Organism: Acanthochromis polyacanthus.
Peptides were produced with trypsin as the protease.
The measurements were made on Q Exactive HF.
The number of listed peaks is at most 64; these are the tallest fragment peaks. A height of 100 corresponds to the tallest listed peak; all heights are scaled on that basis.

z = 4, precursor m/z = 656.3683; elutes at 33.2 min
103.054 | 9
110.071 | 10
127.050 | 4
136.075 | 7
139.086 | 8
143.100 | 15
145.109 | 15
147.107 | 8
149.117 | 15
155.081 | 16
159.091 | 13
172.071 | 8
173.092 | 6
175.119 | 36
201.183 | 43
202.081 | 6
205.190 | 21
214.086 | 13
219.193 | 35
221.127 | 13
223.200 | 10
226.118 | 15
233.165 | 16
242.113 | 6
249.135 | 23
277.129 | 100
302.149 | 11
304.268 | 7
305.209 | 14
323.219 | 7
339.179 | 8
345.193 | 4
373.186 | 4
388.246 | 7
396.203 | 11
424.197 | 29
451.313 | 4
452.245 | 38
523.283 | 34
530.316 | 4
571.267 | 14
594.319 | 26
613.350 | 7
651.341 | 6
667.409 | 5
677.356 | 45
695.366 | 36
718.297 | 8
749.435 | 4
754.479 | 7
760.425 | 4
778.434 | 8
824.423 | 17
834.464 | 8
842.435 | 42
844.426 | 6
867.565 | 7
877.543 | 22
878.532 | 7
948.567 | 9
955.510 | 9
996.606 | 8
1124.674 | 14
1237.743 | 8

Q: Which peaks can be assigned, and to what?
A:
y1+ +R	175.119
y3+ +FK[iTRAQ8plex]	754.479
y4+ +L	867.565
y5+ +E	996.606
y6+ +Q	1124.674
y7+ +I	1237.743
y12++	834.464
b1+ +[iTRAQ8plex]-M[Oxidation]	452.245
b2+ +A	523.283
b3+ +A	594.319
b4+ +T	695.366
b5+ +F	842.435
b6+ +I	955.510
b4-H2O+	677.356
b5-CH4SO+	778.434
b5-H2O+	824.423
intact tag	305.209

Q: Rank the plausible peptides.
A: [iTRAQ8plex]-M[Oxidation]AATFIGNSTAIQELFK[iTRAQ8plex]R
P(correct): 99%

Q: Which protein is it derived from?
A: Tubulin beta chain (A0A3Q1GG69), residues 363 to 380; it is shared, with other genes numbering 3.